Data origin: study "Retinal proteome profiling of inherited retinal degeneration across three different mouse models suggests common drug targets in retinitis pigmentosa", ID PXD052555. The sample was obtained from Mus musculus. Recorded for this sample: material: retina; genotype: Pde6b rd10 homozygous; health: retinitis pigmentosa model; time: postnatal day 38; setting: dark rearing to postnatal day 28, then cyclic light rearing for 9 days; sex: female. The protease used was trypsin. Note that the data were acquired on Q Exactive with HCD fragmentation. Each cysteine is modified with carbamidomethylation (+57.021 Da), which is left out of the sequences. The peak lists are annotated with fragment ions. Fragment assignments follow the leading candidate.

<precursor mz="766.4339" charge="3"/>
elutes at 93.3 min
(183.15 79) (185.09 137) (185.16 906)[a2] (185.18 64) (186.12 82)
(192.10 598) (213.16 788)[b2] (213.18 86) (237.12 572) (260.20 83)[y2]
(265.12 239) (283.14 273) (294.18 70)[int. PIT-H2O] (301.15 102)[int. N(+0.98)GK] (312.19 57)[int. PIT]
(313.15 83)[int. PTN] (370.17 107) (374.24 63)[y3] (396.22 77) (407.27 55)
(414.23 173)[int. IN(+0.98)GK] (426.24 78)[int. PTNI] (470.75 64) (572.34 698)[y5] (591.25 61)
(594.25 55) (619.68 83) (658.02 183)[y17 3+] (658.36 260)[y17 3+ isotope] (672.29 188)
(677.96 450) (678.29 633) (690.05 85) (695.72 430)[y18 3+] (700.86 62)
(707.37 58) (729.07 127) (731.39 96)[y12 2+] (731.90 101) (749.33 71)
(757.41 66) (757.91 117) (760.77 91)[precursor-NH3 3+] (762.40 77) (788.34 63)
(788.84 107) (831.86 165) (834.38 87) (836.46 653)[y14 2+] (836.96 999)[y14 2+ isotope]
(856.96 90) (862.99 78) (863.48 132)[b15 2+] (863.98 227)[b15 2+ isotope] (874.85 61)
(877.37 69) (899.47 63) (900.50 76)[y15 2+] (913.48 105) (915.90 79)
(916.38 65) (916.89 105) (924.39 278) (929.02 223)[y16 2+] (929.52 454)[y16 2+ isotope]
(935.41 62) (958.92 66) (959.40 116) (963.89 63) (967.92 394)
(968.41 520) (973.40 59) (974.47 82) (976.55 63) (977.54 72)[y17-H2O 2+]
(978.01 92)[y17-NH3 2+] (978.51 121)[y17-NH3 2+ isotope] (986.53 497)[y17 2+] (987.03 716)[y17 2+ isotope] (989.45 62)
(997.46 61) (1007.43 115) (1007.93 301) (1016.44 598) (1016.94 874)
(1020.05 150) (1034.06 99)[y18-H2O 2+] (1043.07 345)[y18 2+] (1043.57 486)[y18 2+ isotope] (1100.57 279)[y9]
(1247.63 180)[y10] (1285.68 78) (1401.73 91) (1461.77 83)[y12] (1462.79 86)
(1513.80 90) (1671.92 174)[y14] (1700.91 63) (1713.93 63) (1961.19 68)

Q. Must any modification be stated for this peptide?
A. Yes. Modification entry: deamidation on N4.

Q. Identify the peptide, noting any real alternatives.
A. LVIN(+0.98)GKPITIFQERDPTNIK, 98%